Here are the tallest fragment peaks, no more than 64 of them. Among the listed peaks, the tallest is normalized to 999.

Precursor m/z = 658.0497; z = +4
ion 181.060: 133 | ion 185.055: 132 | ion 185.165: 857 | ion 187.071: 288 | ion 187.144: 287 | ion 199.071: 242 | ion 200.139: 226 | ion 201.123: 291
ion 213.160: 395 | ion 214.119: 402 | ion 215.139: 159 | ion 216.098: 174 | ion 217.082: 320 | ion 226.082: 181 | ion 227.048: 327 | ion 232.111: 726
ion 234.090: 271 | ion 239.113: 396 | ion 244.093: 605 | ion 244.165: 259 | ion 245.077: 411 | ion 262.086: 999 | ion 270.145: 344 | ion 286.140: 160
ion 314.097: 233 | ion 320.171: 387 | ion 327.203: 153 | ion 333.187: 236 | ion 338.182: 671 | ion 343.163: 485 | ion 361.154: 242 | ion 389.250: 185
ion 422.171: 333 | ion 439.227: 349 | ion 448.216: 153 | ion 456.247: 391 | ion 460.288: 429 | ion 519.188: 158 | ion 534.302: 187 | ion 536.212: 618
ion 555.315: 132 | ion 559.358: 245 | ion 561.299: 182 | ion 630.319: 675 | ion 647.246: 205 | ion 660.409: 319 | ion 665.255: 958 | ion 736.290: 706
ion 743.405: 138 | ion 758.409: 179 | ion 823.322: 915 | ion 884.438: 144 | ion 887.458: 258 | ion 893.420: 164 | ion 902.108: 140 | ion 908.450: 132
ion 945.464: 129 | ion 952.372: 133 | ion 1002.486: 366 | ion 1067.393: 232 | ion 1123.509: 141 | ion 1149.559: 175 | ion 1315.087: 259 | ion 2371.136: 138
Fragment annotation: 422.17 = y3 +C(+57.02)DK; 536.21 = y4 +N; 665.26 = y5 +E; 736.29 = y6 +A; 823.32 = y7 +S; 952.37 = y8 +E; 1067.39 = y9 +D; 213.16 = b2 +LV; 327.20 = b3 +N; 456.25 = b4 +E; 555.32 = b5 +V; 519.19 = y4-NH3; 647.25 = y5-H2O; 185.17 = a2; 1315.09 = prec++; 286.14 = int VAD; 343.16 = int VNE; 361.15 = int TC(+57.02)V
Sequence: LVNEVTEFAKTC(+57.02)VADESAENC(+57.02)DK
ID confidence: 0.99
Monoisotopic mass: 2628.1683 Da | Matched intensity: 35% | Bonds covered: 11 of 22 | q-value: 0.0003 | From protein: Albumin (ALB, P02768) | Location: 66-88 | Stretches of unproven order: L1-V2, T6-A14, C21-K23

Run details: Sample: Homo sapiens. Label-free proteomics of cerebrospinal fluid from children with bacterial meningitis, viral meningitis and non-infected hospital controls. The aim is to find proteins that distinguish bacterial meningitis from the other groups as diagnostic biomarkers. Experimental condition: material: cerebrospinal fluid. The protease used was trypsin. The spectra were recorded on Q Exactive. Charge deconvolution was applied to those fragments whose charge was readable.